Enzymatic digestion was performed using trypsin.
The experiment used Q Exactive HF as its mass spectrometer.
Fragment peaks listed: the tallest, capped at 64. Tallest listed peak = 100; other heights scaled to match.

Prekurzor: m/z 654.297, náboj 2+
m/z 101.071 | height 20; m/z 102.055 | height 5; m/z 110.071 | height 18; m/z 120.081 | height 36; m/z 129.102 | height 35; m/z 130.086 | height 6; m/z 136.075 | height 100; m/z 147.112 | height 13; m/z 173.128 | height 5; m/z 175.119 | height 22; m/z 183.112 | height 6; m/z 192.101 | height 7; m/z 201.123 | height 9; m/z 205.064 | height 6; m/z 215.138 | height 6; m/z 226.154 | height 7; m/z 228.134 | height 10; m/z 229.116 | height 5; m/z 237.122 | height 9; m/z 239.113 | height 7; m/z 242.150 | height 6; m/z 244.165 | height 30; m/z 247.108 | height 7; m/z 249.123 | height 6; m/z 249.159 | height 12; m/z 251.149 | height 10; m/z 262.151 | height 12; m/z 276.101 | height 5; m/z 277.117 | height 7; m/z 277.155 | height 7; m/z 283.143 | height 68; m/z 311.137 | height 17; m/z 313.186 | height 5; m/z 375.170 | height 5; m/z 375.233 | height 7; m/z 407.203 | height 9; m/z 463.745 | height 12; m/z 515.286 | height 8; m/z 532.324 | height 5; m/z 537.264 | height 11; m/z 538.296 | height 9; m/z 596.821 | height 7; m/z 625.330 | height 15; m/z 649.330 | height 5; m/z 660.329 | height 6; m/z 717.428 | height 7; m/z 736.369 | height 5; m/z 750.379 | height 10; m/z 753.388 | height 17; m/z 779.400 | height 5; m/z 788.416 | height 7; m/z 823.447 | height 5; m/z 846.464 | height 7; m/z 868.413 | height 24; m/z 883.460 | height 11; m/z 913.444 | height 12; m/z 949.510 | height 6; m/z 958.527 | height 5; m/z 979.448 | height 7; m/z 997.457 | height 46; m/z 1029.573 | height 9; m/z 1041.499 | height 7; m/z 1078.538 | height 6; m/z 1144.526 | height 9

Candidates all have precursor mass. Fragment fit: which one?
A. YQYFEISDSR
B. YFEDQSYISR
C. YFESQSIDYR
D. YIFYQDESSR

Which one? B, YFEDQSYISR. The b and y ion matches total 3 for A, 10 for B, 5 for C and 4 for D.

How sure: confident, 99%
Labelled peaks: 101.071 is imm Q; 102.055 is imm E; 120.081 is imm F; 136.075 is imm Y; 173.128 is internal IS-CO; 175.119 is y1; 183.112 is internal IS-H2O; 201.123 is internal IS; 249.123 is internal FE-CO; 249.159 is internal YI-CO; 262.151 is y2; 277.117 is internal FE; 277.155 is internal YI; 283.143 is a2; 311.137 is b2; 375.233 is y3; 538.296 is y4; 625.330 is y5; 753.388 is y6; 868.413 is y7; 979.448 is y8-H2O; 997.457 is y8; 1144.526 is y9
Likely co-fragmented peptide: YTQYTMETLR/2 at m/z 653.31, with 649.330 is y5; 750.379 is y6; 913.444 is y7; 1041.499 is y8